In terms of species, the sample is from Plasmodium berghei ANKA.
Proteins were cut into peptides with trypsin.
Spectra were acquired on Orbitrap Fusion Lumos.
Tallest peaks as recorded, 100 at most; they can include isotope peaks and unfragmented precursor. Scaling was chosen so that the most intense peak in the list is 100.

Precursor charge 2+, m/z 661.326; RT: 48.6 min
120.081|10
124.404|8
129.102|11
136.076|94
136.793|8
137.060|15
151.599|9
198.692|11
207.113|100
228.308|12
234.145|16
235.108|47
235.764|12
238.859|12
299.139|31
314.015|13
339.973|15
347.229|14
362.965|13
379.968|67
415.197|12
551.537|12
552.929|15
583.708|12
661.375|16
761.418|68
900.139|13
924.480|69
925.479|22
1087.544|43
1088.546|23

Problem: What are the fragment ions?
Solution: 234.15 is y2, 347.23 is y3, 761.42 is y7, 924.48 is y8, 1087.54 is y9, 235.11 is b2, 129.10 is y1-H2O, 207.11 is a2, 415.20 is int. SNNV, 120.08 is F immonium, 136.08 is Y immonium, 925.48 is y8+i, 1088.55 is y9+i

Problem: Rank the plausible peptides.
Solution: SFYYSNNVISK
Confidence: firm

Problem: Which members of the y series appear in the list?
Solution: y2, y3, y7, y8 and y9.

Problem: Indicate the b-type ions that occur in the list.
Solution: b2.

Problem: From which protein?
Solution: Inner centromere protein ARK-binding domain-containing protein (PBANKA_1343200, A0A509AQF6), residues 1652 to 1662.